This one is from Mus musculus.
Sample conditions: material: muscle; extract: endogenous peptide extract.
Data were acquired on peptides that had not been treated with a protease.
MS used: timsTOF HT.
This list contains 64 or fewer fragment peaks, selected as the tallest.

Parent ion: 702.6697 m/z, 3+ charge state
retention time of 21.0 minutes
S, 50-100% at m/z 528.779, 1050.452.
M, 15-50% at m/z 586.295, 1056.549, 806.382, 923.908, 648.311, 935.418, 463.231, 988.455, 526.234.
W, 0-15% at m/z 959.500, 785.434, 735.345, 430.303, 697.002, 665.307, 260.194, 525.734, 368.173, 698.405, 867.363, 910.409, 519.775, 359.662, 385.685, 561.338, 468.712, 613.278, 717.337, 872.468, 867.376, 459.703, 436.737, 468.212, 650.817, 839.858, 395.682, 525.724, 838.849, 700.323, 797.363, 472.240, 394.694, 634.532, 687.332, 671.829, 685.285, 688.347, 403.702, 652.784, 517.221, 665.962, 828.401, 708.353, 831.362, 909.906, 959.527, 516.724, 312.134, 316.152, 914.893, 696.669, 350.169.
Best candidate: ERFSQSAEDPSSSHMGIKI
Probability correct: 99%
Mods: none; Formula: C88H140N26O32S; Calculated monoisotopic mass: 2104.9848 Da; Precursor error: +1.2 ppm; Explained intensity: 73%; Cleavages seen: 13 of 18; Source protein: Seminal vesicle secretory protein 5 (Svs5, P30933); Taxon: Mus musculus; Stretches of unproven order: E1-Q5, K18-I19
Peak labels:
mz,ion
528.779,y10++
1050.452,b9
586.295,y11++
1056.549,y10
806.382,b7
923.908,b17++
648.311,b5
935.418,b8
959.500,y9
785.434,y7
735.345,b6
430.303,y4
697.002,parent-NH3+++
260.194,y2
368.173,b6++
698.405,y6
867.363,b16++
519.775,y10-H2O++
359.662,b6-NH3++
561.338,y5
717.337,b6-H2O
872.468,y8
459.703,b8-NH3++
436.737,y8++
468.212,b8++
650.817,y12++
525.724,b9++
838.849,b15++
394.694,b7-H2O++
652.784,b12-NH3++
517.221,b9-NH3++
828.401,y16-H2O++
516.724,b9-H2O++
316.152,b5-NH3++
914.893,b17-H2O++
696.669,parent-H2O+++